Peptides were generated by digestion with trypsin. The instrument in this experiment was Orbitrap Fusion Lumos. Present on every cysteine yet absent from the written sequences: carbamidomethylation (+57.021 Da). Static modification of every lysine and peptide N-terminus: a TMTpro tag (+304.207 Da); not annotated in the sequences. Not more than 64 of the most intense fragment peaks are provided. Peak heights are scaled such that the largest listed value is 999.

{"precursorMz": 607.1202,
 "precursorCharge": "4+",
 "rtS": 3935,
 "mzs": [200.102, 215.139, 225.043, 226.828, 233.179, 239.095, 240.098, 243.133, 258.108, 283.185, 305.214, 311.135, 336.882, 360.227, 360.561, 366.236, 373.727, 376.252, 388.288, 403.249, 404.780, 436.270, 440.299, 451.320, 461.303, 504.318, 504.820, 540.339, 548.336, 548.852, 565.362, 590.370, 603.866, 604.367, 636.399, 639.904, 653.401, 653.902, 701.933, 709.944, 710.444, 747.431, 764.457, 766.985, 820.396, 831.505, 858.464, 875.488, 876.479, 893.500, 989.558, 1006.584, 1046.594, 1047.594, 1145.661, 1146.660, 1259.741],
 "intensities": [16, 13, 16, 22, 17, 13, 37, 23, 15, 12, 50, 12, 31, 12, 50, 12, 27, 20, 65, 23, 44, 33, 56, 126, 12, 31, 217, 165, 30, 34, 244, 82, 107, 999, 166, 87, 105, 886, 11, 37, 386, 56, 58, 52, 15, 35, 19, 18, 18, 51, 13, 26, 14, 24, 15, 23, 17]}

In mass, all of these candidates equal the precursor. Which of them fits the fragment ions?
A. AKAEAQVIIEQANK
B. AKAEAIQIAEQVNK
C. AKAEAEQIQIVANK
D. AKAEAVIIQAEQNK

Choose A, AKAEAQVIIEQANK. Count of matched b and y ions: 17 for A, 8 for B, 9 for C and 10 for D.

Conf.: almost certain
What each peak is:
internal-AQ 200.102
internal-IE-CO 215.139
internal-EQ-H2O 240.098
internal-IE 243.133
internal-EQ 258.108
y2++ 283.185
intact tag 305.214
b1 376.252
b2++ 404.780
b3++ 440.299
y1 451.320
b4++ 504.820
b5++ 540.339
y2-NH3 548.336
y2 565.362
b6++ 604.367
y3 636.399
b7++ 653.902
b8-NH3++ 701.933
b8++ 710.444
y4-NH3 747.431
y4 764.457
b9++ 766.985
b10++ 831.505
y5-H2O 875.488
y5-NH3 876.479
y5 893.500
y6-NH3 989.558
y6 1006.584